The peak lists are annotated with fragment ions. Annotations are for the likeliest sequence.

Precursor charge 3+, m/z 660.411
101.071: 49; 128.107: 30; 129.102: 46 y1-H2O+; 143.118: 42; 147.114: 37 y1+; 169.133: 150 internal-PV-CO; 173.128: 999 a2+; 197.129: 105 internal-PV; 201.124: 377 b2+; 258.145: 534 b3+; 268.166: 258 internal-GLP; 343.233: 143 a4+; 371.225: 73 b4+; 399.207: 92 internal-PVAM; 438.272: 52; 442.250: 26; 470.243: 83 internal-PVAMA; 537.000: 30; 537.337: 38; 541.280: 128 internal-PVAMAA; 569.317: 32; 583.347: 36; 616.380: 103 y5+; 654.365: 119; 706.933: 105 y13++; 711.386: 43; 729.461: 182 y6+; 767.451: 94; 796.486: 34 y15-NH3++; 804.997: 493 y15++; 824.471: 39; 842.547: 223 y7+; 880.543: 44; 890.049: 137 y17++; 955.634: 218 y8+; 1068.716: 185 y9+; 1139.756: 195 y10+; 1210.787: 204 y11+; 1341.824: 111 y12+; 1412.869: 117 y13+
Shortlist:
1. TVGLPVAMAALLILNNKIK (99%)
Mods: none
Monoisotopic mass: 1978.2013 Da
Intensity explained: 89%
Protein match: Saccharopine dehydrogenase (NADP(+), L-lysine-forming) (Celly_0913, F0RDJ7)
Residues: 395-413
Order not fixed by the main ion series: T1-V2, P5-V6, N15-I18

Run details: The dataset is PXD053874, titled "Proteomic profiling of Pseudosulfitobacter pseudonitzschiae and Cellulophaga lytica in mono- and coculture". The study covers Cellulophaga lytica and Pseudosulfitobacter pseudonitzschiae. Enzyme: trypsin. The spectra come from Orbitrap Exploris 480, and fragmentation was by HCD.